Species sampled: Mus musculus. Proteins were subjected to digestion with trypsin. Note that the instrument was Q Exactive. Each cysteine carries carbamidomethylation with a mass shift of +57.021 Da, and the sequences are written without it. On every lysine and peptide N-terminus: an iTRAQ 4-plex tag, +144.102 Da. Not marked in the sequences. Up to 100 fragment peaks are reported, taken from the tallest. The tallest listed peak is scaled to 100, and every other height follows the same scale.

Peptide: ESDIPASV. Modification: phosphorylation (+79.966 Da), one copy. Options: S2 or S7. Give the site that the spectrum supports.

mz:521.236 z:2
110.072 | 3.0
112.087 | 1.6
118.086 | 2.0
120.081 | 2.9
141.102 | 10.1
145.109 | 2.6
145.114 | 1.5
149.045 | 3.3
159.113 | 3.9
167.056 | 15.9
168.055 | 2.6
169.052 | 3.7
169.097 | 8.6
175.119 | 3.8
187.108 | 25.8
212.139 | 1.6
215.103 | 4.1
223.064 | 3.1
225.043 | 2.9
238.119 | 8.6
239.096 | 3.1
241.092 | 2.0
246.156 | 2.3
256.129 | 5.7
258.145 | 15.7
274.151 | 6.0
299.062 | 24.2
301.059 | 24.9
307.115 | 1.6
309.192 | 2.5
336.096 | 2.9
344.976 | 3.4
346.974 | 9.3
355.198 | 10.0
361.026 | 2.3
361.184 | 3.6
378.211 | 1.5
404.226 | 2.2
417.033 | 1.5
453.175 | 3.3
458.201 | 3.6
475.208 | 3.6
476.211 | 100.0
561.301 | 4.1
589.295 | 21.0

S7 accounts for b2 at 361.184, b3 at 476.211 and b4 at 589.295, which S2 cannot do. The modification resides on S7; written in full, ESDIPAS[+79.9663]V.

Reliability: very strong, 99%
Fragment matches:
* 118.086 = y1
* 453.175 = y4
* 274.151 = b1
* 361.184 = b2
* 476.211 = b3
* 589.295 = b4
* 187.108 = y2-H3PO4
* 258.145 = y3-H3PO4
* 355.198 = y4-H3PO4
* 458.201 = b3-H2O
* 246.156 = a1
* 561.301 = a4
* 141.102 = PA-CO internal
* 169.097 = PA internal
* 336.096 = PAS[+79.9663] internal
* 145.109 = intact tag